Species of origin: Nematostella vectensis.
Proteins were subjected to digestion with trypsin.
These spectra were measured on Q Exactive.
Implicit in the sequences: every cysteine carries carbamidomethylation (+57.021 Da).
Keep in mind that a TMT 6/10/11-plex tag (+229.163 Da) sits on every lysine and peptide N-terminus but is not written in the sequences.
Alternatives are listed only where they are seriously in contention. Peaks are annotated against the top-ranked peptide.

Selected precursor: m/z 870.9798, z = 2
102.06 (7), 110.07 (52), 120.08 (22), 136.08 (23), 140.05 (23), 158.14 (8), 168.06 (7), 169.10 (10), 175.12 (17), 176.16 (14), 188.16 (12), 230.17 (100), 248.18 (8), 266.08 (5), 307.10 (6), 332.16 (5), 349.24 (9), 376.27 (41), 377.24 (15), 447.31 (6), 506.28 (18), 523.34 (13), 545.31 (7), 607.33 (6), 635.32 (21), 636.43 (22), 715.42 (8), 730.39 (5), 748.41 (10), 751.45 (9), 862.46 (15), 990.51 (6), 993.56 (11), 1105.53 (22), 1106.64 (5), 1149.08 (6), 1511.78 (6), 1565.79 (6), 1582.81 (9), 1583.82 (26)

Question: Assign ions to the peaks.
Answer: 102.06: immonium E, 120.08: immonium F, 230.17: tag ion, 349.24: a1, 376.27: y1, 377.24: b1, 506.28: b2, 523.34: y2, 545.31: y7-NH3^2+, 607.33: a3, 635.32: b3, 636.43: y3, 730.39: b4-H2O, 748.41: b4, 751.45: y4, 990.51: b6, 993.56: y6, 1105.53: b7, 1106.64: y7

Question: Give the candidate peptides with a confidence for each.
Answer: {"FEELNQDLFK": "99%"}

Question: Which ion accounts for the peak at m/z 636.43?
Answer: That peak, m/z 636.43, is y3: the last 3 residues (LFK), charge 1+.